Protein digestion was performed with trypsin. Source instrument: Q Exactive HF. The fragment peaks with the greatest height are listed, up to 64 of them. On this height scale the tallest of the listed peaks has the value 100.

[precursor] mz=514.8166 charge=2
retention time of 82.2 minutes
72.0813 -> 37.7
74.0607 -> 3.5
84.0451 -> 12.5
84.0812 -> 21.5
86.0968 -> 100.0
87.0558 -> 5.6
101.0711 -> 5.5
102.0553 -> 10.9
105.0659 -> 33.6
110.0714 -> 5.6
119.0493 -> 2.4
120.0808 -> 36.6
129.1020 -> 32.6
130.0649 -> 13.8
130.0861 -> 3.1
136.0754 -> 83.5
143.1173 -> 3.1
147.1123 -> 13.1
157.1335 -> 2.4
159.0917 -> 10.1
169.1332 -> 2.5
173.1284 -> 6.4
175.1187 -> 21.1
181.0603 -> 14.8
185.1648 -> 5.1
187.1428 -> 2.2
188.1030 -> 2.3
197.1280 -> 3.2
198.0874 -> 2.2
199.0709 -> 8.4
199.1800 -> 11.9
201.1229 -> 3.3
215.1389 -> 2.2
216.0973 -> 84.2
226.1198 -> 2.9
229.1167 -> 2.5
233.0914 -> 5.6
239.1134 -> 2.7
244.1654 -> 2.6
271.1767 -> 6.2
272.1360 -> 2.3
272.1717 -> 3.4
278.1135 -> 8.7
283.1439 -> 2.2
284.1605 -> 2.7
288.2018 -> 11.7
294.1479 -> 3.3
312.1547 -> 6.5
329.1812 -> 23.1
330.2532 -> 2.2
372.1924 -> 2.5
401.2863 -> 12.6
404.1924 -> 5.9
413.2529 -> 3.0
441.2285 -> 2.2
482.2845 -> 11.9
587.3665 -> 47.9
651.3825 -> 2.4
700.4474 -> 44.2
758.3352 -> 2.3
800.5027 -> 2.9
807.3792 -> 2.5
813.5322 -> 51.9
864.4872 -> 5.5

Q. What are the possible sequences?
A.
  SQLLWLLR	0.99

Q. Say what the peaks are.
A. 84.0451 (Imm-Q-NH3), 86.0968 (Imm-L/I), 101.0711 (Imm-Q), 159.0917 (Imm-W), 175.1187 (y1+), 188.1030 (a2+), 198.0874 (b2-H2O+), 199.0709 (b2-NH3+), 216.0973 (b2+), 271.1767 (y2-NH3+), 288.2018 (y2+), 312.1547 (b3-NH3+), 329.1812 (b3+), 401.2863 (y3+), 413.2529 (internal-LLW), 587.3665 (y4+), 700.4474 (y5+), 813.5322 (y6+)

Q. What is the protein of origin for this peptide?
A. SOSS complex subunit A homolog (A0A7M7T8P7), residues 119 to 126 (shared; other genes: 4).

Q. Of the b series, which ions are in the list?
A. b2 and b3.

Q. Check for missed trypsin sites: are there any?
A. It has none.

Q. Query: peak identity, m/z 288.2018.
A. The peak at m/z 288.2018 comes from y2+, that is, the last 2 residues (LR), charge 1+.